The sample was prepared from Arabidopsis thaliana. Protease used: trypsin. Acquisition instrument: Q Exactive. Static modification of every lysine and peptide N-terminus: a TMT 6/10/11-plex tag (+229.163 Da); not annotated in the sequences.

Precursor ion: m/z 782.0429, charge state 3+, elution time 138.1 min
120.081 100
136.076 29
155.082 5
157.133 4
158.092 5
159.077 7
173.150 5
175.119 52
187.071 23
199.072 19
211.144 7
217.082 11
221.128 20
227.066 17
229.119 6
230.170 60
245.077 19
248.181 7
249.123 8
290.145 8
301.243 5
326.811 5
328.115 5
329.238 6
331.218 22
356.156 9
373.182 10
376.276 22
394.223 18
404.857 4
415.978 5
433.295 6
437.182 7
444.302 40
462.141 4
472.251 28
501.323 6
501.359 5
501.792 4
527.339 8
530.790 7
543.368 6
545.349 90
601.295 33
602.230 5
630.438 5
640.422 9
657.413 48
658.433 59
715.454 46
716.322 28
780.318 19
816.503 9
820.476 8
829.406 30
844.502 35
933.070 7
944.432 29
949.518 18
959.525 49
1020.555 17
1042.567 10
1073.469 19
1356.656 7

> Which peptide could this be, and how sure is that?
TLTIGEDTFEDLDEVM[Oxidation]DR (almost certain, 99%)

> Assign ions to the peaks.
Imm-F 120.081, b(3) 545.349, intact tag 230.170, b(4) 658.433, y(1) 175.119, b(7) 959.525, b(5) 715.454, b(2) 444.302, b(6) 844.502, y(5)-CH4SO 601.295, y(7)-CH4SO 829.406, y(8)-CH4SO 944.432, y(6)-CH4SO 716.322, y(4)-CH4SO 472.251, int(GE) 187.071, b(1) 331.218, int(TF-CO) 221.128, y(9)-CH4SO 1073.469, y(6) 780.318, int(DT-H2O) 199.072, int(ED) 245.077, int(ED-H2O) 227.066, int(DT) 217.082, y(3)-CH4SO 373.182, b(8)-H2O 1042.567, b(4)-H2O 640.422, a(6) 816.503, b(3)-H2O 527.339, y(2) 290.145, int(TF) 249.123, int(GE-CO) 159.077, y(3) 437.182, int(DL) 229.119, a(4) 630.438, y(1)-NH3 158.092

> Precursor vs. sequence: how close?
The calculated value is m/z 782.0403, and the resulting error is +3.3 ppm.

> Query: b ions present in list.
b1, b2, b3, b4, b5, b6 and b7.